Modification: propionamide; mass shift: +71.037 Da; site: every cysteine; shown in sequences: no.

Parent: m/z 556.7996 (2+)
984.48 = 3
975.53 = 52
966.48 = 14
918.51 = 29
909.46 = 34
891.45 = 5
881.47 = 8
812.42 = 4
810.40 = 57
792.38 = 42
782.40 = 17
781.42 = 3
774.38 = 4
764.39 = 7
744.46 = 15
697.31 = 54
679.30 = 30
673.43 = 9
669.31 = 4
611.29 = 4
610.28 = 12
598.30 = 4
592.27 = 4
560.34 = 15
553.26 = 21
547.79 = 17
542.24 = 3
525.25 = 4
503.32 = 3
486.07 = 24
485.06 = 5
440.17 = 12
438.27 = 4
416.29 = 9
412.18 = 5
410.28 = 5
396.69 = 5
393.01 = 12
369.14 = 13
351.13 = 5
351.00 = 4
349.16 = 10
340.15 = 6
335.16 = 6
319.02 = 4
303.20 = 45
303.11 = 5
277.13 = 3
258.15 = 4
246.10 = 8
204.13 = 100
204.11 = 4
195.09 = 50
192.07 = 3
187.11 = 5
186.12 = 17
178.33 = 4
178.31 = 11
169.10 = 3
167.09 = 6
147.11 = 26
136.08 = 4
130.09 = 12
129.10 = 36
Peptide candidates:
1. HGCALGSIVGK | 50%
2. HGCALGSLVGK | 50%
These differ only by I and L, which have the same mass.
Annotation under the best match: 204.13 (y2), 810.40 (b8), 697.31 (b7), 975.53 (y10), 195.09 (b2), 303.20 (y3), 792.38 (b8-H2O), 129.10 (y1-H2O), 909.46 (b9), 679.30 (b7-H2O), 918.51 (y9), 147.11 (y1), 553.26 (b5), 782.40 (a8), 547.79 (p-H2O++), 186.12 (y2-H2O), 744.46 (y8), 560.34 (y6), 966.48 (b10), 369.14 (b3), 130.09 (y1-NH3), 610.28 (b6), 440.17 (b4), 349.16 (b7++), 673.43 (y7), 416.29 (y4), 881.47 (a9), 340.15 (b7-H2O++), 167.09 (a2), 351.13 (b3-H2O), 412.18 (a4), 891.45 (b9-H2O), 187.11 (y2-NH3), 396.69 (b8-H2O++), 303.11 (GCA internal), 258.15 (LGS internal), 592.27 (b6-H2O), 277.13 (b5++), 503.32 (y5)

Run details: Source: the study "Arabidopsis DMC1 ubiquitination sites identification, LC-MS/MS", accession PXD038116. Sample details: organism: Arabidopsis thaliana; material: recombinant DMC1 protein purified from Escherichia coli; treatment: in vitro ubiquitination assay. The digestion used trypsin. Run on Orbitrap Fusion Lumos.